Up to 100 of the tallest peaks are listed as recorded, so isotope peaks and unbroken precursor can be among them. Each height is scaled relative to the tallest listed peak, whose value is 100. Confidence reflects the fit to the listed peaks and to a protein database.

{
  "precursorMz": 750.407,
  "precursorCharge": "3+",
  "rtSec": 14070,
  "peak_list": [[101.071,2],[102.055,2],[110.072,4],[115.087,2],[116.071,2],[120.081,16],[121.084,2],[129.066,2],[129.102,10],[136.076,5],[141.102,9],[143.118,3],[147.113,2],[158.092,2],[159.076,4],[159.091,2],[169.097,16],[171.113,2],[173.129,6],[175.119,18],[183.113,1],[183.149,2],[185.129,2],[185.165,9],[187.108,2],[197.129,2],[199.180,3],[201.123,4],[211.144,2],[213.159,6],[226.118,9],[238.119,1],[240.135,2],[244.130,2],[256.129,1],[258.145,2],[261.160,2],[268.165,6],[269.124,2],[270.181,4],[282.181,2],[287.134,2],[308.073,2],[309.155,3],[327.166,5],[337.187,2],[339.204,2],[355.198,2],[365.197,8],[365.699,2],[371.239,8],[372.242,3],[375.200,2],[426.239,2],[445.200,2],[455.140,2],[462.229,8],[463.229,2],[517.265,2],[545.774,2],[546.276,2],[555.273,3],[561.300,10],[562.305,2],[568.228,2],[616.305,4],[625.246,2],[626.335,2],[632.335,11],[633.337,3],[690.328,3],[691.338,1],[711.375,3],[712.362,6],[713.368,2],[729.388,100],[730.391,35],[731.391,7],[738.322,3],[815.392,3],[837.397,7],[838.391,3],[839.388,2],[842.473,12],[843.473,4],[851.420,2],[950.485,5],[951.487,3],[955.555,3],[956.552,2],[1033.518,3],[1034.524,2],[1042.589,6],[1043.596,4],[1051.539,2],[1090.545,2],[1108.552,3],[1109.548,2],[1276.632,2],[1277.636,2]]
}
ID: VLGLC[Carbamidomethyl]M[Oxidation]FLTGVSLLPAVSAER
P(correct): 99%
Modified residues: carbamidomethylation on C5 and oxidation on M6
Bonds covered: 16 of 20
Source protein: Mas-related G-protein coupled receptor member F (MRGPRF, Q96AM1)
Organism: Homo sapiens
Neutral mass: 2248.199 Da
Residues the ladder does not order: V1-L2, L4-M6, A19-E20
Peak annotations: [(175.119, "y1 +R"), (375.200, "y3 +AE"), (462.229, "y4 +S"), (561.300, "y5 +V"), (632.335, "y6 +A"), (729.388, "y7 +P"), (365.197, "y7^2"), (842.473, "y8 +L"), (955.555, "y9 +L"), (1042.589, "y10 +S"), (213.159, "b2 +VL"), (270.181, "b3 +G"), (690.328, "b6 +LC[Carbamidomethyl]M[Oxidation]"), (837.397, "b7 +F"), (950.485, "b8 +L"), (1051.539, "b9 +T"), (1108.552, "b10 +G"), (158.092, "y1-NH3"), (287.134, "y2-NH3"), (445.200, "y4-NH3"), (711.375, "y7-H2O"), (712.362, "y7-NH3"), (626.335, "b6-CH4SO"), (1033.518, "b9-H2O"), (1090.545, "b10-H2O"), (1276.632, "b12-H2O"), (185.165, "a2"), (141.102, "PA-CO internal"), (143.118, "LG-CO internal"), (159.076, "TG internal"), (169.097, "PA internal"), (171.113, "LG internal"), (173.129, "SL-CO internal"), (183.113, "SL-H2O internal"), (183.149, "LP-CO internal"), (187.108, "VS internal"), (201.123, "SL internal"), (211.144, "LP internal"), (226.118, "GVS-H2O internal"), (240.135, "TGV-H2O internal"), (244.130, "GVS internal"), (258.145, "TGV internal"), (261.160, "FL internal"), (268.165, "PAV internal"), (282.181, "LPA internal"), (308.073, "C[Carbamidomethyl]M[Oxidation] internal"), (355.198, "PAVS internal"), (455.140, "C[Carbamidomethyl]M[Oxidation]F internal"), (555.273, "PAVSAE internal"), (568.228, "LC[Carbamidomethyl]M[Oxidation]F internal"), (102.055, "E immonium"), (120.081, "F immonium"), (121.084, "F immonium+i"), (365.699, "y7^2+i"), (463.229, "y4+i"), (562.305, "y5+i"), (633.337, "y6+i"), (713.368, "y7-NH3+i"), (730.391, "y7+i"), (731.391, "y7+2i"), (843.473, "y8+i"), (951.487, "b8+i"), (956.552, "y9+i"), (1034.524, "b9-H2O+i"), (1043.596, "y10+i"), (1109.548, "b10+i"), (1277.636, "b12-H2O+i")]

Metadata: Material from Homo sapiens was analysed. Experimental condition: material: fibroblast cells; treatment: interleukin 1-beta; extract: nuclear protein fraction; method: data-dependent LC-MS/MS, Q Exactive, label-free. Digestion enzyme: trypsin. Peptide fragmentation: HCD.